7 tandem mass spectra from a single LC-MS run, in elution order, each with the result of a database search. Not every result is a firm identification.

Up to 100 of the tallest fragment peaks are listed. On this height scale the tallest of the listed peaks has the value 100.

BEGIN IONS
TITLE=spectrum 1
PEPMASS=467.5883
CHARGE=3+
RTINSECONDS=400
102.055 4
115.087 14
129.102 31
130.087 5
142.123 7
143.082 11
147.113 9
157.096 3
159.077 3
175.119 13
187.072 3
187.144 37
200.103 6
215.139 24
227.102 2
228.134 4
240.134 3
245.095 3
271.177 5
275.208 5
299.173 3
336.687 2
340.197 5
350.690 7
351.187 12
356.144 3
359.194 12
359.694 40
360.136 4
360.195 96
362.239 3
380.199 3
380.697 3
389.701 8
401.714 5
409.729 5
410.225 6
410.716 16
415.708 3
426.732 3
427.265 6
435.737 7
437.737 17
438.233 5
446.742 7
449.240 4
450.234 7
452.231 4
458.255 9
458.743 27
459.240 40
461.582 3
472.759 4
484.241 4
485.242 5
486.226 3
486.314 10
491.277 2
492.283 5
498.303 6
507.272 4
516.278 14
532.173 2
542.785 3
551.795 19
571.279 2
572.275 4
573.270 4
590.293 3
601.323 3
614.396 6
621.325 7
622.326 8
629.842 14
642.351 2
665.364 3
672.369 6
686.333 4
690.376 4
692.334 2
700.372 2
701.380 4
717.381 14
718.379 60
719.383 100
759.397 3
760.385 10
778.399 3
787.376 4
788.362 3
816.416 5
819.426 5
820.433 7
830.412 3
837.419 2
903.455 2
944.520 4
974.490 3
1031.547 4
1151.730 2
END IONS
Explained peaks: -
Hits: no reliable match

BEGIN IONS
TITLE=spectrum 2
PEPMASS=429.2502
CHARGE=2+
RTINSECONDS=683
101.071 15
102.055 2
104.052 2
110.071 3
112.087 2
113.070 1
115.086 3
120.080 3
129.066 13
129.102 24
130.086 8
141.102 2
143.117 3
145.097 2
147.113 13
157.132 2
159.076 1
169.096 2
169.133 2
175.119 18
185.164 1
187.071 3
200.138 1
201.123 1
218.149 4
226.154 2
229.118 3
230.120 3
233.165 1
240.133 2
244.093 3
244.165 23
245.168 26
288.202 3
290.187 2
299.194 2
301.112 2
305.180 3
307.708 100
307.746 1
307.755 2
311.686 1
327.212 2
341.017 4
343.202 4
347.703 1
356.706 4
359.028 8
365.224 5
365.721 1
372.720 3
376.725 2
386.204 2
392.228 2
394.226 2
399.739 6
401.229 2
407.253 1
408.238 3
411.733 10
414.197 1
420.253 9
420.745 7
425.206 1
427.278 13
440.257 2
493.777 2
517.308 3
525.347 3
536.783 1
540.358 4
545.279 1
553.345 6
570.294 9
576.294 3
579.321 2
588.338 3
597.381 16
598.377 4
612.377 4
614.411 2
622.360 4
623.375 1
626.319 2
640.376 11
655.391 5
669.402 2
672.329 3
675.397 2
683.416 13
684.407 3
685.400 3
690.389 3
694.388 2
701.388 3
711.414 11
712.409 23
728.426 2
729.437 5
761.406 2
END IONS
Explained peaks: 175.119 is y_1 +R | 288.202 is y_2 +I | 614.411 is y_5 +GIR | 307.708 is y_5++ | 729.437 is y_6 +D | 365.224 is y_6++ | 129.066 is b_2 +GA | 244.093 is b_3 +D | 301.112 is b_4 +G | 414.197 is b_5 +I | 570.294 is b_6 +R | 427.278 is y_3-NH3 | 540.358 is y_4-NH3 | 597.381 is y_5-NH3 | 299.194 is y_5-NH3++ | 712.409 is y_6-NH3 | 356.706 is y_6-NH3++ | 392.228 is y_7-NH3++ | 101.071 is a_2 | 386.204 is a_5 | 159.076 is int(AD-CO) | 187.071 is int(AD) | 327.212 is int(GIR) | 112.087 is Imm-R-NH3
Hits:
1) GADGIRIR (99%)
Modifications: none
Matched intensity: 44%
Source protein: Small ribosomal subunit protein uS3 (rpsC, B2UMT3)

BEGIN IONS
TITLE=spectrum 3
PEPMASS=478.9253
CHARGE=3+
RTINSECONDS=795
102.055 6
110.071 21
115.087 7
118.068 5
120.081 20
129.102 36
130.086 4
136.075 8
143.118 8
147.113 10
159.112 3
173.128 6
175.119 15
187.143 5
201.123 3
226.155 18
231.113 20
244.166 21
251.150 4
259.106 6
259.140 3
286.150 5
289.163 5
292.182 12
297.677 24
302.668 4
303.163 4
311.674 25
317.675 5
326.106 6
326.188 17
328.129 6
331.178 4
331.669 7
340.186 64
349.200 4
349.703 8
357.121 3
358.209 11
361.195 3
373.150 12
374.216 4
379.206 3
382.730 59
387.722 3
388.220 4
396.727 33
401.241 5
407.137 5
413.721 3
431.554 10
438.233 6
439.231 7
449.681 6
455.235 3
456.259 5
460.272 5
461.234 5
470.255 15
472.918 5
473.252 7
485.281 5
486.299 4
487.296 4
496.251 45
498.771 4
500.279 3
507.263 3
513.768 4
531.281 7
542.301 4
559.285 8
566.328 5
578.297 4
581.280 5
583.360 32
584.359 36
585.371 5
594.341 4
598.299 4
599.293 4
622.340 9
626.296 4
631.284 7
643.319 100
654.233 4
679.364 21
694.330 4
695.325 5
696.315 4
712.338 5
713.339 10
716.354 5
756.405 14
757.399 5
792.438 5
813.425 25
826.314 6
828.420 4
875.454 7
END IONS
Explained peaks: 175.119 is y_1 +R | 439.231 is y_3 +YT | 496.251 is y_4 +G | 643.319 is y_5 +F | 756.405 is y_6 +I | 813.425 is y_7 +G | 485.281 is b_4 | 622.340 is b_5 +H | 311.674 is b_5++ | 679.364 is b_6 +G | 340.186 is b_6++ | 792.438 is b_7 +I | 396.727 is b_7++ | 470.255 is b_8++ +F | 498.771 is b_9++ +G | 259.140 is y_2-NH3 | 626.296 is y_5-NH3 | 302.668 is b_5-H2O++ | 303.163 is b_5-NH3++ | 331.178 is b_6-H2O++ | 331.669 is b_6-NH3++ | 387.722 is b_7-H2O++ | 388.220 is b_7-NH3++ | 472.918 is p-H2O+++ | 473.252 is p-NH3+++ | 102.055 is Imm-E | 110.071 is Imm-H | 120.081 is Imm-F | 136.075 is Imm-Y
Hits:
1) KRAEHGIFGYTR (99%)
Modifications: none
Matched intensity: 45%
Source protein: cysteine-S-conjugate beta-lyase (Amuc_1798, B2UN05)

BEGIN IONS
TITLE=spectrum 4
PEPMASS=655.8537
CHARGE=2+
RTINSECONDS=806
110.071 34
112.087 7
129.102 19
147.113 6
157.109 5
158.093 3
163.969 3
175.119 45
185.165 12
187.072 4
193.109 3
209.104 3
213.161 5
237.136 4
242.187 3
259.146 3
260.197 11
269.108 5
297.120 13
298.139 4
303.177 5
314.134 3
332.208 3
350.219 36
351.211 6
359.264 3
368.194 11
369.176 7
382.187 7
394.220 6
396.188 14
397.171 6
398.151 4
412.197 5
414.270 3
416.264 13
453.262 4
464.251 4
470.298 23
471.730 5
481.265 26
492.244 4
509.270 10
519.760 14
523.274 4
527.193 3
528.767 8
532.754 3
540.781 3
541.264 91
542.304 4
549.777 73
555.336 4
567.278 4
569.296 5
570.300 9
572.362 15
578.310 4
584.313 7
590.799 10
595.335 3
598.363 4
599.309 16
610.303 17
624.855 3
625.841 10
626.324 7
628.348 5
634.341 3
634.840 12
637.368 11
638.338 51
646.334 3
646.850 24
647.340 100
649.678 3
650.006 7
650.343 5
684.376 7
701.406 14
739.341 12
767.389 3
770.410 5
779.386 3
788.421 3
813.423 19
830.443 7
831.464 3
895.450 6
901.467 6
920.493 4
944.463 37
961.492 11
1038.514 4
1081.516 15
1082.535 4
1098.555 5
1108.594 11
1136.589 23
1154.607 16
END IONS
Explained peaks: 175.119 is y_1 +R | 303.177 is y_3 +GA | 416.264 is y_4 +L | 572.362 is y_5 +R | 701.406 is y_6 +E | 351.211 is y_6++ | 830.443 is y_7 +E | 961.492 is y_8 +M | 1098.555 is y_9 +H | 549.777 is y_9++ | 599.309 is y_10++ +V | 213.161 is b_2 +LV | 350.219 is b_3 +H | 481.265 is b_4 +M | 610.303 is b_5 +E | 739.341 is b_6 +E | 895.450 is b_7 +R | 1136.589 is b_10 +LGA | 157.109 is y_1-H2O | 158.093 is y_1-NH3 | 555.336 is y_5-NH3 | 684.376 is y_6-NH3 | 813.423 is y_7-NH3 | 944.463 is y_8-NH3 | 1081.516 is y_9-NH3 | 540.781 is y_9-H2O++ | 541.264 is y_9-NH3++ | 590.799 is y_10-NH3++ | 332.208 is b_3-H2O | 185.165 is a_2 | 453.262 is a_4 | 1108.594 is a_10 | 646.850 is p-H2O++ | 647.340 is p-NH3++ | 237.136 is int(VH) | 269.108 is int(HM) | 398.151 is int(HME) | 527.193 is int(HMEE) | 110.071 is Imm-H | 112.087 is Imm-R-NH3
Hits:
1) LVHMEERLGAR (99%)
Modifications: none
Matched intensity: 64%
Source protein: Chaperone protein ClpB (clpB, B2UQD4)

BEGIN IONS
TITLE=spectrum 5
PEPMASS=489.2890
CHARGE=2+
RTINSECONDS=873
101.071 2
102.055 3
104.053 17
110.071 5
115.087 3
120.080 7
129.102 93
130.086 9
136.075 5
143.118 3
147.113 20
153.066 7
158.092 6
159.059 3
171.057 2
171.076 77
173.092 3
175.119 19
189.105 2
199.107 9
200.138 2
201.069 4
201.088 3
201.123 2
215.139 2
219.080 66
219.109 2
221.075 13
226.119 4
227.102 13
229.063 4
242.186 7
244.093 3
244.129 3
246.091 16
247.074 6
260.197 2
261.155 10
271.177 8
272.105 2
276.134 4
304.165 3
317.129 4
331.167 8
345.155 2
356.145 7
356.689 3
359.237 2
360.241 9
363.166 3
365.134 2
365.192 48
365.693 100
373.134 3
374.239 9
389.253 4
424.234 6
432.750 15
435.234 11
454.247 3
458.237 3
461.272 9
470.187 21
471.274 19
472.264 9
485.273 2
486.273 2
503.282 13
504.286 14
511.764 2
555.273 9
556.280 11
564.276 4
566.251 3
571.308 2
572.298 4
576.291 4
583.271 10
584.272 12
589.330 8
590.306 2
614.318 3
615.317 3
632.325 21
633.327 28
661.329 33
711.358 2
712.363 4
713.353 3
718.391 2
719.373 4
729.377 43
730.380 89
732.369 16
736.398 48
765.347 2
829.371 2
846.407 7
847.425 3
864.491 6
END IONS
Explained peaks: 147.113 is y_1 +K | 261.155 is y_2 +N | 374.239 is y_3 +I | 461.272 is y_4 +S | 589.330 is y_5 +Q | 736.398 is y_6 +F | 864.491 is y_7 +K | 432.750 is y_7++ | 242.186 is b_2 +LK | 389.253 is b_3 +F | 129.102 is y_1-H2O | 130.086 is y_1-NH3 | 244.129 is y_2-NH3 | 572.298 is y_5-NH3 | 718.391 is y_6-H2O | 719.373 is y_6-NH3 | 424.234 is y_7-NH3++ | 101.071 is Imm-Q | 120.080 is Imm-F
Hits:
1) LKFQSINK (90%)
Modifications: none
Matched intensity: 22%
Source protein: Transcriptional regulator, MarR family (Amuc_1316, B2URQ5)

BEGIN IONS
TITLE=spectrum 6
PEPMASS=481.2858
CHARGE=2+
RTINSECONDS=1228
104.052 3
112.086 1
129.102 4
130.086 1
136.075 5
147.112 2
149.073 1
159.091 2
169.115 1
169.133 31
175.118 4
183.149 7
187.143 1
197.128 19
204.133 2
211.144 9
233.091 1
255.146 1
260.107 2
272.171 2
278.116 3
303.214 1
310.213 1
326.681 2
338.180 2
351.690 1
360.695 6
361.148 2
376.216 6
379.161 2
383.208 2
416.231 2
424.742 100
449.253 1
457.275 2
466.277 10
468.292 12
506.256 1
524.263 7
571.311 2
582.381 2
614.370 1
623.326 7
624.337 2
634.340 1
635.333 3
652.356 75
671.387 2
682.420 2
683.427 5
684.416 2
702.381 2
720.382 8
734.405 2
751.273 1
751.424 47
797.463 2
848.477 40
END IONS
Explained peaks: 147.112 is y_1 +K | 303.214 is y_2 +R | 466.277 is y_3 +Y | 652.356 is y_4 +W | 326.681 is y_4++ | 751.424 is y_5 +V | 376.216 is y_5++ | 848.477 is y_6 +P | 424.742 is y_6++ | 211.144 is b_2 +IP | 310.213 is b_3 +V | 129.102 is y_1-H2O | 130.086 is y_1-NH3 | 449.253 is y_3-NH3 | 635.333 is y_4-NH3 | 734.405 is y_5-NH3 | 416.231 is y_6-NH3++ | 183.149 is a_2 | 169.133 is int(PV-CO) | 197.128 is int(PV) | 383.208 is int(PVW) | 112.086 is Imm-R-NH3 | 136.075 is Imm-Y | 159.091 is Imm-W
Hits:
1) IPVWYRK (99%)
Modifications: none
Matched intensity: 80%
Source protein: Valine--tRNA ligase (valS, B2UMS7)

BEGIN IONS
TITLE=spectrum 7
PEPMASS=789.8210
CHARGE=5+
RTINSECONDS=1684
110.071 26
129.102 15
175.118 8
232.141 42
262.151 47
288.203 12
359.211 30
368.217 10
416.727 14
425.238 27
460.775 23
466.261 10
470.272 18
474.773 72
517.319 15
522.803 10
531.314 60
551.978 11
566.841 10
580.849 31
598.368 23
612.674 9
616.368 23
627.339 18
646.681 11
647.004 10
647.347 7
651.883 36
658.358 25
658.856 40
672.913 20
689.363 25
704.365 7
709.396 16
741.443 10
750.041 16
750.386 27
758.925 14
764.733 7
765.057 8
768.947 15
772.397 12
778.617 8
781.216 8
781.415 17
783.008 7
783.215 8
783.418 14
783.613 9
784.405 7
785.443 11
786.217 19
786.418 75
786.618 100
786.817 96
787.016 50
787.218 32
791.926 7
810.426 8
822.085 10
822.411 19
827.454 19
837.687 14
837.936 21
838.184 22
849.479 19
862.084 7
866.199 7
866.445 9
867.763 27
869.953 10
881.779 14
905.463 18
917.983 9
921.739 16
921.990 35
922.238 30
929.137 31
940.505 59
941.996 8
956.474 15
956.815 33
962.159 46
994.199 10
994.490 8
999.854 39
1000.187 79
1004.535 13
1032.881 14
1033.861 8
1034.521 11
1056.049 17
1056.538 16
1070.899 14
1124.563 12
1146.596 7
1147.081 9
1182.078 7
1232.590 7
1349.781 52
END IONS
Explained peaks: 175.118 is y_1 +R | 262.151 is y_2 +S | 785.443 is y_7 | 651.883 is y_11++ | 709.396 is y_12++ +D | 758.925 is y_13++ +V | 827.454 is y_14++ +H | 551.978 is y_14+++ | 940.505 is y_16++ +PE | 627.339 is y_16+++ | 1004.535 is y_17++ +Q | 1056.049 is y_18++ +C | 704.365 is y_18+++ | 1124.563 is y_19++ +H | 750.041 is y_19+++ | 1182.078 is y_20++ +D | 1232.590 is y_21++ +T | 822.085 is y_21+++ | 867.763 is y_22+++ +H | 905.463 is y_23+++ +L | 929.137 is y_24+++ +A | 962.159 is y_25+++ +V | 999.854 is y_26+++ +L | 1032.881 is y_27+++ +V | 1070.899 is y_28+++ +N | 470.272 is b_4 | 598.368 is b_5 +K | 368.217 is b_6++ +H | 849.479 is b_7 +N | 425.238 is b_7++ | 474.773 is b_8++ +V | 531.314 is b_9++ +L | 580.849 is b_10++ +V | 616.368 is b_11++ +A | 672.913 is b_12++ +L | 741.443 is b_13++ +H | 646.681 is b_17+++ | 689.363 is b_18+++ +Q | 1146.596 is b_20++ +PE | 764.733 is b_20+++ | 810.426 is b_21+++ +H | 881.779 is b_23+++ +VD | 359.211 is b_6-H2O++ | 416.727 is b_7-NH3++ | 466.261 is b_8-NH3++ | 522.803 is b_9-NH3++ | 786.217 is p-H2O^5 | 786.418 is p-NH3^5 | 110.071 is Imm-H | 786.618 is p-NH3^5 M+1 | 786.817 is p-NH3^5 M+2 | 787.016 is p-NH3^5 M+3 | 1000.187 is y_26+++ M+1
Hits:
1) RLAEKHNVLVALHTDHCQPEHVDTFLRPLIAESR (99%)
Modifications: none
Matched intensity: 65%
Source protein: Fructose-bisphosphate aldolase (Amuc_0721, B2UQ23)

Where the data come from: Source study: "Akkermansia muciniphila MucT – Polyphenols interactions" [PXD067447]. organism=Akkermansia muciniphila ATCC BAA-835. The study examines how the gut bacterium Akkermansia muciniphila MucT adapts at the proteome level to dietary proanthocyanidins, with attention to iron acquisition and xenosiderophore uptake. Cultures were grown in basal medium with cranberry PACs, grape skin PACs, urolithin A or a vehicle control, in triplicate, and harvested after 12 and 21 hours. Experimental condition: strain: MucT (ATCC BAA-835); material: cells; medium: basal medium; treatment: vehicle control; time: 21 h. Peptides were produced with trypsin as the protease. Mass spectrometer: Orbitrap Exploris 480. Fragmentation method: HCD.